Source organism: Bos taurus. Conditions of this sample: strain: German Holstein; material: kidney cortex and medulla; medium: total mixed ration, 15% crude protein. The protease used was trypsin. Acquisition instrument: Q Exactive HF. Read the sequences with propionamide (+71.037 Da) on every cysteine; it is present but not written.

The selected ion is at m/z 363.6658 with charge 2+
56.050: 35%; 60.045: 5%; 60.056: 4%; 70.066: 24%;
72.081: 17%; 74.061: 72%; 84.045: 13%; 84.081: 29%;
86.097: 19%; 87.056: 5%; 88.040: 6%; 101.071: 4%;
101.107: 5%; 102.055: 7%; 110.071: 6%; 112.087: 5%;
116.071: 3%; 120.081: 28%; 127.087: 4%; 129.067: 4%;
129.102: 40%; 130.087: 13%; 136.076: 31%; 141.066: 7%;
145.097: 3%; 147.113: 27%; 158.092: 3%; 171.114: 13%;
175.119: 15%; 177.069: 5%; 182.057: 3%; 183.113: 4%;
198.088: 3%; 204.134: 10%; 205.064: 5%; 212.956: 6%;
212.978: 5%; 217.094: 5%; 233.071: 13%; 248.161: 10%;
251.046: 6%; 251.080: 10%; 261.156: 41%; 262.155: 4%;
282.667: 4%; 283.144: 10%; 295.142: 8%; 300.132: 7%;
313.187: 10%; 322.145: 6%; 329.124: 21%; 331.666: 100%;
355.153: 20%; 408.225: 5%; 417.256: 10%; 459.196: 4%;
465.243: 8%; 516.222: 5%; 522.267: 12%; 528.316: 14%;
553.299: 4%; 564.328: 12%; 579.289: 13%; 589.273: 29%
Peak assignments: 147.113 y1 | 204.134 y2 | 261.156 y3 | 408.225 y4 | 465.243 y5 | 522.267 y6 | 579.289 y7 | 205.064 b2 | 129.102 y1-H2O | 130.087 y1-NH3 | 141.066 b2-CH4SO | 198.088 b3-CH4SO | 459.196 b6-CH4SO | 516.222 b7-CH4SO | 177.069 a2 | 331.666 precursor-CH4SO++ | 355.153 precursor-NH3++ | 84.081 Imm-K-NH3 | 101.107 Imm-K | 120.081 Imm-F
Sequence: M(+15.99)GGGFGGK [0.99]
Modifications: oxidation on M1
Elemental formula: C30H47N9O10S
Mass error: +0.5 ppm
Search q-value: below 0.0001
Observed mass: 725.317 Da
Stretches of unproven order: none